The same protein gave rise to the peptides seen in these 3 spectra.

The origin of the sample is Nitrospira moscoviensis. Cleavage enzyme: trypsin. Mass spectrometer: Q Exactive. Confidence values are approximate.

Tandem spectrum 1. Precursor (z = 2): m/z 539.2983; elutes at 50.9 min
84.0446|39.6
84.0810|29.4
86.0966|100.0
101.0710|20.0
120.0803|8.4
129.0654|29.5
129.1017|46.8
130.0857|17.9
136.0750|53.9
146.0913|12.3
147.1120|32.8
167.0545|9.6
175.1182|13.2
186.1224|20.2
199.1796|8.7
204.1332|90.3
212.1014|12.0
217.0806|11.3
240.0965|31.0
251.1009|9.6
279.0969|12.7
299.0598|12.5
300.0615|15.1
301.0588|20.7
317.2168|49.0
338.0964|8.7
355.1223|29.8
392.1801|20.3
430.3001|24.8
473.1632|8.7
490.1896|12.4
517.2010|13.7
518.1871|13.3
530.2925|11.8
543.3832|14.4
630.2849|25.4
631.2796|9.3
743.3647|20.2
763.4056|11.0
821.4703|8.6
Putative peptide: QQDYLLLGK, probability 99%
Peak assignments:
147.1120  y1
204.1332  y2
317.2168  y3
430.3001  y4
543.3832  y5
821.4703  y7
129.1017  y1-H2O
130.0857  y1-NH3
186.1224  y2-H2O
240.0965  b2-NH3
355.1223  b3-NH3
517.2010  b4-H2O
518.1871  b4-NH3
630.2849  b5-H2O
743.3647  b6-H2O
101.0710  a1
530.2925  p-H2O(2+)
251.1009  internal DY-CO
279.0969  internal DY
392.1801  internal DYL
84.0446  Q-NH3 immonium
84.0810  K-NH3 immonium
86.0966  L/I immonium
136.0750  Y immonium

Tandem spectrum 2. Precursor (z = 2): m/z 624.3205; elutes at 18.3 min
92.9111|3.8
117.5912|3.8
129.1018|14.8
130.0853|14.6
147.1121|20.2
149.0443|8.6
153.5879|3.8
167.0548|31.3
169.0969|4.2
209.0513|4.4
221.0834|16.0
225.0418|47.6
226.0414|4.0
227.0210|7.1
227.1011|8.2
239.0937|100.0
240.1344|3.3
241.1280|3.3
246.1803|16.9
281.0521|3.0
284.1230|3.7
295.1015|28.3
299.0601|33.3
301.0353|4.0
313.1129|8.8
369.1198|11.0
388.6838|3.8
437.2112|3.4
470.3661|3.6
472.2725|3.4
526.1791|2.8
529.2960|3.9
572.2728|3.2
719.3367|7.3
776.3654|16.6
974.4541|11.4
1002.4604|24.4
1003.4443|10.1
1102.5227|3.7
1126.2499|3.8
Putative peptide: TRQEGFGPEVK, probability 99%
Peak assignments:
147.1121  y1
246.1803  y2
472.2725  y4
529.2960  y5
572.2728  b5
719.3367  b6
776.3654  b7
388.6838  b7(2+)
437.2112  b8(2+)
1002.4604  b9
129.1018  y1-H2O
130.0853  y1-NH3
241.1280  b2-NH3
284.1230  internal GPE

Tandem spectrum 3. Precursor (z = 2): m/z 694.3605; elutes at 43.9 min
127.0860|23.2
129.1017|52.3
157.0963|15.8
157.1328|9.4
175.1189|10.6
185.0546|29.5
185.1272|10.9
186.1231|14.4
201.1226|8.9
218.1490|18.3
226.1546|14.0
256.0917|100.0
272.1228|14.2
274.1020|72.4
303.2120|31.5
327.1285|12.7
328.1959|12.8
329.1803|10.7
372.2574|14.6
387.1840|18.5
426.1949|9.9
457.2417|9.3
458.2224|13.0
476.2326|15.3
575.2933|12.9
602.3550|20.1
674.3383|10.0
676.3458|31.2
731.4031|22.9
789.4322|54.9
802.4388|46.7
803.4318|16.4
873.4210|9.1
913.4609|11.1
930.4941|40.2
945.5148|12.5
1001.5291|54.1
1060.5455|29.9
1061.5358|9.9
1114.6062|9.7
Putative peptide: DSALAQAEALDRK, probability 99%
Peak assignments:
303.2120  y2
602.3550  y5
731.4031  y6
802.4388  y7
930.4941  y8
1001.5291  y9
1114.6062  y10
274.1020  b3
387.1840  b4
458.2224  b5
129.1017  y1-H2O
913.4609  y8-NH3
457.2417  y8-NH3(2+)
185.0546  b2-H2O
256.0917  b3-H2O
157.1328  internal AL-CO
185.1272  internal AL
272.1228  internal AEA

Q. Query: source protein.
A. Glutamyl-tRNA(Gln) amidotransferase subunit A (gatA, A0A0K2GG32).

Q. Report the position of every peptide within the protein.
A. DSALAQAEALDRK (49-61), QQDYLLLGK (113-121), TRQEGFGPEVK (347-357).

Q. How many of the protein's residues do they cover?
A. Together they cover 33 out of 488 residues (7%).